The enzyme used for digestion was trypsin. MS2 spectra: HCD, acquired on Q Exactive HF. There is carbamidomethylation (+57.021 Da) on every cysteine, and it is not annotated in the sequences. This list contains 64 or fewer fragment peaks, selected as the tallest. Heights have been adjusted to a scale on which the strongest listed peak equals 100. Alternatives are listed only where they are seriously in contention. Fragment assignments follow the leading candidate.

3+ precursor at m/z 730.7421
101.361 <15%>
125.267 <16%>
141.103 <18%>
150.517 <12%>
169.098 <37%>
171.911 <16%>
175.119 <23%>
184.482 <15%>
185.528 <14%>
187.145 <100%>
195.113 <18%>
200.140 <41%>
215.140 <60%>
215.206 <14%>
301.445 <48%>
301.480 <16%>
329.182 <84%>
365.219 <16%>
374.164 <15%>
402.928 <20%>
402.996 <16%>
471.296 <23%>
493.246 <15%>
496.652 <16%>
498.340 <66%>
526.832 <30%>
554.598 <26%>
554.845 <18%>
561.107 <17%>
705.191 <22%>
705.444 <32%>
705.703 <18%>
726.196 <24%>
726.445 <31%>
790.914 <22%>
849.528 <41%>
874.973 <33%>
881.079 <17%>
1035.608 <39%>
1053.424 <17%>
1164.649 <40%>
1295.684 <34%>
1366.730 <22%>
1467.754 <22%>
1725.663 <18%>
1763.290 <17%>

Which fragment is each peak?
y1+ +R = 175.119, y4+ +PLL = 498.340, y7+ +THL = 849.528, y8+ +W = 1035.608, y9+ +E = 1164.649, y10+ +M = 1295.684, y11+ +A = 1366.730, y12+ +T = 1467.754, y15++ +PAL = 874.973, b2+ +TL = 215.140, b3+ +N = 329.182, a2+ = 187.145, internal-PA-CO = 141.103, internal-PA = 169.098

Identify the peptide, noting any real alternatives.
TLNIPALTAMEWTHLPLLR [secure]

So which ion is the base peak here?
m/z 187.145 = a2+; the first 2 residues (TL), charge 1+, minus CO.